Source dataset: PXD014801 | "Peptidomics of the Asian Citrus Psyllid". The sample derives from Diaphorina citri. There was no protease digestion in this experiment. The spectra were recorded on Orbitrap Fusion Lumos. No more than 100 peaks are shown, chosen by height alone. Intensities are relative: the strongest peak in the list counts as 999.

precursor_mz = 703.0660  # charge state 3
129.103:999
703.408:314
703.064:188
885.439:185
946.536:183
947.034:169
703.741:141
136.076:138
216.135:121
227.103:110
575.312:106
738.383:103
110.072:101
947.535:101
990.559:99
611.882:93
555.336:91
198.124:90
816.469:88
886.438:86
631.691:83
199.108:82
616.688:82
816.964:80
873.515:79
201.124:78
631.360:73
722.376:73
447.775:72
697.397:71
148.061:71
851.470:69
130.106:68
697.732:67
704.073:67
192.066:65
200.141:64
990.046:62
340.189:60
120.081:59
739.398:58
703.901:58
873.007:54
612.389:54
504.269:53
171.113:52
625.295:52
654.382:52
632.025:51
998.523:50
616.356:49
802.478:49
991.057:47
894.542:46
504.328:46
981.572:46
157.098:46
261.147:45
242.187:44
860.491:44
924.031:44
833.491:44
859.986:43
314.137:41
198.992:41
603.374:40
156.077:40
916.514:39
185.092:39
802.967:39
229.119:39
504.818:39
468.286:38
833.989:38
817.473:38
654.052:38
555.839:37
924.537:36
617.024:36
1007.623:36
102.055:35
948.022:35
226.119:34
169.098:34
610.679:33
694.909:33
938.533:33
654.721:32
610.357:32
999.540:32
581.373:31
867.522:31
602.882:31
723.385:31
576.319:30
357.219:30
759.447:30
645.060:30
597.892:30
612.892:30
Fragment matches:
148.061: y1 +E
261.147: y2 +I
504.269: y4 +KD
575.312: y5 +A
722.376: y6 +F
885.439: y7 +Y
998.523: y8 +I
833.491: y14^2
946.536: y16^2 +PE
631.360: y16^3
990.046: y17^2 +S
216.135: b2 +KS
157.098: b3^2 +P
867.522: b8
981.572: b9 +N
555.336: b10^2 +K
611.882: b11^2 +I
802.478: b14^2 +YFA
924.031: b16^2 +KD
198.124: b2-H2O
199.108: b2-NH3
602.882: b11-H2O^2
603.374: b11-NH3^2
697.397: precursor-NH3^3
703.064: precursor^3
314.137: int(SPE)
340.189: int(PEL)
468.286: int(PELK)
102.055: E immonium
120.081: F immonium
136.076: Y immonium
555.839: b10^2+i
576.319: y5+i
612.389: b11^2+i
612.892: b11^2+2i
631.691: y16^3+i
632.025: y16^3+2i
697.732: precursor-NH3^3+i
723.385: y6+i
833.989: y14^2+i
886.438: y7+i
924.537: b16^2+i
947.034: y16^2+i
947.535: y16^2+2i
Top candidate: KSPELKIANKIYFAKDIE
Est. probability: 0.99
Elemental formula: C98H159N23O28 | Monoisotopic mass: 2106.1725 Da | Precursor error: +1.7 ppm | Share of listed intensity explained: 43% | Cleavages seen: 13 of 17 | Source protein: Serine protease inhibitor 3/4 isoform X1 (LOC103518206, A0A3Q0JCE8) | Protein positions: 64-81 | Organism: Diaphorina citri | Precursor neutral mass: 2106.176 Da